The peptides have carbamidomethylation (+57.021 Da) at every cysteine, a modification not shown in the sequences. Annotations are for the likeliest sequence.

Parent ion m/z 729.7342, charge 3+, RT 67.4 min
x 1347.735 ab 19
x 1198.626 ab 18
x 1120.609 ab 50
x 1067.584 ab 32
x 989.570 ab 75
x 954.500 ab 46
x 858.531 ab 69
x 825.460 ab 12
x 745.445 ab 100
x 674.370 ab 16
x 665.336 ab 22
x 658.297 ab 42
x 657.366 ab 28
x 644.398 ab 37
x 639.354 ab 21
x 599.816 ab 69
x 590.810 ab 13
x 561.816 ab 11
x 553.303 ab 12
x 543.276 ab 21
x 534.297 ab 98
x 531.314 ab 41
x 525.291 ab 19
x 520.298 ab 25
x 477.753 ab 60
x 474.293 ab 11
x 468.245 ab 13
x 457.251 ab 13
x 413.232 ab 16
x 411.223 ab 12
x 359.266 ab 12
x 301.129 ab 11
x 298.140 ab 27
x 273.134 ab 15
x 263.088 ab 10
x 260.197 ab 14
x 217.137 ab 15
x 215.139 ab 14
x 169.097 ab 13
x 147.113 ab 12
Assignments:
* 147.11 = y1+
* 169.10 = internal PA
* 215.14 = internal LT
* 260.20 = y2+
* 263.09 = internal MM
* 298.14 = internal PAE
* 359.27 = y3+
* 411.22 = internal PAEL
* 413.23 = b8++
* 457.25 = b4+
* 474.29 = y4+
* 477.75 = b9++
* 525.29 = b10-H2O++
* 531.31 = y5+
* 534.30 = b10++
* 590.81 = b11-H2O++
* 599.82 = b11++
* 639.35 = b6-H2O+
* 644.40 = y6+
* 657.37 = b6+
* 665.34 = b12++
* 745.45 = y7+
* 825.46 = b8+
* 858.53 = y8+
* 954.50 = b9+
* 989.57 = y9+
* 1067.58 = b10+
* 1120.61 = y10+
* 1198.63 = b11+
Proposed sequence: RKGDLSPAELMMLTIGDVIK
How sure: 99%
Mods: none; Calculated mass: 2186.1803 Da; Bond coverage: 14 of 19; Source protein: Elongator complex protein 3 (ELP3, Q9H9T3); Residues: 5-24; Organism: Homo sapiens; Neutral mass: 2186.181 Da

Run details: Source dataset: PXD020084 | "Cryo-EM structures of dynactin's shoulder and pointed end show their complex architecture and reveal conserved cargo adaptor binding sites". Taxonomy: Homo sapiens. Experimental condition: run type: fraction series; material: purified dynactin complex from brain; treatment: BS3 crosslinking; dose: 1.5 mM BS3; time: 2 hours crosslinking at 4 °C; extract: peptide size exclusion crosslink enrichment; fraction: SEC fraction 10. Protein digestion was performed with trypsin. Measurements were performed with Orbitrap Fusion Lumos as the instrument.